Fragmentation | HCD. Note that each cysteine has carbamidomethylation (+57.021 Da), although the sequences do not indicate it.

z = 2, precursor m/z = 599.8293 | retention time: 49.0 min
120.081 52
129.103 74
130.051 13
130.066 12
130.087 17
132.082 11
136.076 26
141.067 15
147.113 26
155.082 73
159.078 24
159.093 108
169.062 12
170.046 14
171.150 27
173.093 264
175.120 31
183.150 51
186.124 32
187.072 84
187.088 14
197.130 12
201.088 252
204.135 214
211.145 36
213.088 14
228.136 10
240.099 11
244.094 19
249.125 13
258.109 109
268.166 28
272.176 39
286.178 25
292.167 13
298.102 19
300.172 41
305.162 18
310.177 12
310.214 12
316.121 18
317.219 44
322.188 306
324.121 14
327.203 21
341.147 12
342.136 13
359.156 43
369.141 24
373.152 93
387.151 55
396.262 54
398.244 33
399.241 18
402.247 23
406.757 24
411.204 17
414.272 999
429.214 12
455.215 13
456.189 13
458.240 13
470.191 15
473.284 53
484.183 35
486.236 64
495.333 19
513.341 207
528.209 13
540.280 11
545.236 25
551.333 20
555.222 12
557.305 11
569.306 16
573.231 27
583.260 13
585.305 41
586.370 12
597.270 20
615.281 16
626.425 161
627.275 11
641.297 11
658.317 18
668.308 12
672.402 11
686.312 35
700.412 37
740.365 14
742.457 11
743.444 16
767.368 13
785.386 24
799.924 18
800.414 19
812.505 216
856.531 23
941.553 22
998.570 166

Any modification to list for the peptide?
No.

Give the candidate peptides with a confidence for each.
AEGEWLVPIGK (99%)

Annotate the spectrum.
{"414.27": "y4", "173.09": "a2", "201.09": "b2", "812.51": "y7", "204.14": "y2", "513.34": "y5", "998.57": "y9", "626.43": "y6", "258.11": "b3", "159.09": "imm(W)", "373.15": "int. GEW", "187.07": "int. EG", "129.10": "y1-H2O", "486.24": "int. GEWL", "387.15": "b4", "396.26": "y4-H2O", "183.15": "int. PI-CO", "317.22": "y3", "359.16": "a4", "300.17": "int. WL", "272.18": "int. WL-CO", "211.15": "int. PI", "686.31": "b6", "398.24": "y7-NH3(2+)", "186.12": "y2-H2O", "268.17": "int. PIG", "573.23": "b5", "147.11": "y1", "545.24": "a5", "785.39": "b7", "369.14": "b4-H2O", "159.08": "int. EG-CO", "406.76": "y7(2+)", "941.55": "y8", "399.24": "int. WLV", "658.32": "a6", "130.09": "y1-NH3", "411.20": "int. EWL-H2O", "767.37": "b7-H2O", "197.13": "int. VP", "668.31": "b6-H2O", "310.21": "int. LVP", "429.21": "int. EWL", "555.22": "b5-H2O", "169.06": "int. EG-H2O", "240.10": "b3-H2O"}

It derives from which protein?
Ephrin type-A receptor 7 (EPHA7, Q15375), residues 252 to 262 (shared; other genes: 2).

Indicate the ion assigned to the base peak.
That peak, m/z 414.272, is y4: the last 4 residues (PIGK), charge 1+.

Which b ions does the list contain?
b2, b3, b4, b5, b6 and b7.

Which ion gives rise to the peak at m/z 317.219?
The peak at m/z 317.219 is assigned to y3, which represents the last 3 residues (IGK), charge 1+.